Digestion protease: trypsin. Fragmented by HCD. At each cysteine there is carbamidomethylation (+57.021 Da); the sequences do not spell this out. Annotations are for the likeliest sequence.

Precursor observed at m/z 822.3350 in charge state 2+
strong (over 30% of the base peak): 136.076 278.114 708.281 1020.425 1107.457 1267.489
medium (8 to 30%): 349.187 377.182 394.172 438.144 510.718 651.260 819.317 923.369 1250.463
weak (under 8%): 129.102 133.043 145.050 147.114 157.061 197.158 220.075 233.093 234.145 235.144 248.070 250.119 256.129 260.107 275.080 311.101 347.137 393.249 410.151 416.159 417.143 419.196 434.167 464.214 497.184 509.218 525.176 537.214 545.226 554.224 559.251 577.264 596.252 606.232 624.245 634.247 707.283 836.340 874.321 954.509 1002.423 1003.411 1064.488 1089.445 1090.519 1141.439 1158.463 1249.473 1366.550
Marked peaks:
1020.425: y9
1107.457: y10
278.114: b3
1267.489: y11
136.076: Y immonium
708.281: y6
349.187: a4
651.260: y5
377.182: b4
923.369: y8
510.718: y9(2+)
819.317: y7-NH3
1250.463: y11-NH3
394.172: y3
836.340: y7
260.107: int. VC
129.102: y1-H2O
509.218: a5
347.137: int. VCS
234.145: y2
596.252: a6
624.245: b6
1002.423: y9-H2O
1366.550: y12
147.114: y1
248.070: int. CS
634.247: y11(2+)
537.214: b5
1089.445: y10-H2O
1249.473: y11-H2O
133.043: C(cam) immonium
545.226: y10-H2O(2+)
220.075: int. CS-CO
250.119: a3
606.232: b6-H2O
First choice: GGYVCSPSQGPCCSK
Estimated probability: 99%
Next best: n/a
Molecular formula: C65H102N20O24S3; Theoretical neutral mass: 1642.6538 Da; Error: +1.0 ppm; Intensity explained: 84%; Observed mass: 1642.655 Da; Residues the ladder does not order: G1-Y3, P11-C12